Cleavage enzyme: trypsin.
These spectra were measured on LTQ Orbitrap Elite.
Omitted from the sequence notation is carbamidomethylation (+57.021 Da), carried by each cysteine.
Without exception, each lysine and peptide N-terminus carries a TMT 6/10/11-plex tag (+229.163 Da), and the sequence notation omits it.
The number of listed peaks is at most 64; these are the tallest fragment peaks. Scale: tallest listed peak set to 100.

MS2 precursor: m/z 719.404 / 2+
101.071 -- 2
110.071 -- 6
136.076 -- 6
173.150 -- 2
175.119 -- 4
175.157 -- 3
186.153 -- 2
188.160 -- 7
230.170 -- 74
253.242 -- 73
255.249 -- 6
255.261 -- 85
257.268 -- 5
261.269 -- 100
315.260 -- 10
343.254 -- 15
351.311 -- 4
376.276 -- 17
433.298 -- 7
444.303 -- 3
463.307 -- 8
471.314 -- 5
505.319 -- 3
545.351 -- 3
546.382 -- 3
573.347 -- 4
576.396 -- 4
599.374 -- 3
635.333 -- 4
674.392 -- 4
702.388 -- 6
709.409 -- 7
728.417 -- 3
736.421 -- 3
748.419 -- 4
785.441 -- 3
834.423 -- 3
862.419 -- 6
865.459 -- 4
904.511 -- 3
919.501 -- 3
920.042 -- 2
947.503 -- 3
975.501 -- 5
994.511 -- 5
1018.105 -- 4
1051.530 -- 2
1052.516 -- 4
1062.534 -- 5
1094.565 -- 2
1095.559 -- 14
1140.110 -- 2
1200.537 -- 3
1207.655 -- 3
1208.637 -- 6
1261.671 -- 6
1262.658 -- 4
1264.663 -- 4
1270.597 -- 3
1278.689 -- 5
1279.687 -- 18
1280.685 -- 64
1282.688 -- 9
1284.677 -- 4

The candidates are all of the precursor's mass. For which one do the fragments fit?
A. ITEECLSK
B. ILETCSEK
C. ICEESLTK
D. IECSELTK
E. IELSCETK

It's A: ITEECLSK.

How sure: very high, 99%
Matched peaks: cleaved tag at 230.170, y1 at 376.276, b1 at 343.254, y7 at 1095.559, a1 at 315.260, y2 at 463.307, b4 at 702.388, b5 at 862.419, y6 at 994.511, b6 at 975.501, b7 at 1062.534, y3 at 576.396, a4 at 674.392, b3 at 573.347, y5 at 865.459, y4 at 736.421, a3 at 545.351, b2 at 444.303, a6 at 947.503, a5 at 834.423
Probable second peptide in the scan: LQQEGFEK [z=2] - b2 at 471.314, y2 at 505.319, b3 at 599.374, y4 at 709.409, b4 at 728.417, b5 at 785.441, y7 at 1094.565